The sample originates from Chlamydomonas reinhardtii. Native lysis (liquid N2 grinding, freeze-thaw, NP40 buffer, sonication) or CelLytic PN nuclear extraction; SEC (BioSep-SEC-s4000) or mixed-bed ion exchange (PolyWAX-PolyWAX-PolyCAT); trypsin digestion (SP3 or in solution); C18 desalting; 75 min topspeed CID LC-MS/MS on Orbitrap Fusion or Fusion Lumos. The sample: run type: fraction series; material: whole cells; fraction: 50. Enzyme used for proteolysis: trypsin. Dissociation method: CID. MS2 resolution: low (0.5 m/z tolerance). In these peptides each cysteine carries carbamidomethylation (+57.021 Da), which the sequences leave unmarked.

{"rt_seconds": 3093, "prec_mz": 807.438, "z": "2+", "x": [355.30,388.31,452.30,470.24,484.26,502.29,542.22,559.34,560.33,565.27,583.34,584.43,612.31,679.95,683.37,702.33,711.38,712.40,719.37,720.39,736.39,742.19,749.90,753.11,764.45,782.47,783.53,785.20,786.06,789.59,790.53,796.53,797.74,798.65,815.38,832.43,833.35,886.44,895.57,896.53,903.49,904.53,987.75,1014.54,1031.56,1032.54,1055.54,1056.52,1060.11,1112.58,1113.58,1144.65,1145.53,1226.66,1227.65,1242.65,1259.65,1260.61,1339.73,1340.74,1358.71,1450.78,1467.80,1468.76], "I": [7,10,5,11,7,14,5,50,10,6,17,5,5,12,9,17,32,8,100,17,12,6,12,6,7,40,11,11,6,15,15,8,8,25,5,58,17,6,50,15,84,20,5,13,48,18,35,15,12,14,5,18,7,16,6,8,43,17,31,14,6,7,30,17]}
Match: AALVDLQALCGNLQK (confidence 99%)
Modifications: only the fixed ones
Chemical formula: C69H120N20O22S
Order not shown by the fragments: none
Fragment ions: 388.31 [y3] | 502.29 [y4] | 559.34 [y5] | 719.37 [y6] | 832.43 [y7] | 903.49 [y8] | 1031.56 [y9] | 1144.65 [y10] | 1259.65 [y11] | 1358.71 [y12] | 679.95 [y12++] | 736.39 [y13++] | 355.30 [b4] | 470.24 [b5] | 583.34 [b6] | 711.38 [b7] | 782.47 [b8] | 895.57 [b9] | 1055.54 [b10] | 1112.58 [b11] | 1226.66 [b12] | 1339.73 [b13] | 1467.80 [b14] | 484.26 [y4-H2O] | 542.22 [y5-NH3] | 702.33 [y6-NH3] | 815.38 [y7-NH3] | 886.44 [y8-NH3] | 1014.54 [y9-NH3] | 1242.65 [y11-NH3] | 565.27 [b6-H2O] | 764.45 [b8-H2O] | 1450.78 [b14-NH3] | 798.65 [parent-H2O++] | 560.33 [y5 iso1] | 584.43 [b6 iso1] | 712.40 [b7 iso1] | 720.39 [y6 iso1] | 783.53 [b8 iso1] | 833.35 [y7 iso1] | 896.53 [b9 iso1] | 904.53 [y8 iso1] | 1032.54 [y9 iso1] | 1056.52 [b10 iso1] | 1113.58 [b11 iso1] | 1145.53 [y10 iso1] | 1227.65 [b12 iso1] | 1260.61 [y11 iso1] | 1468.76 [b14 iso1]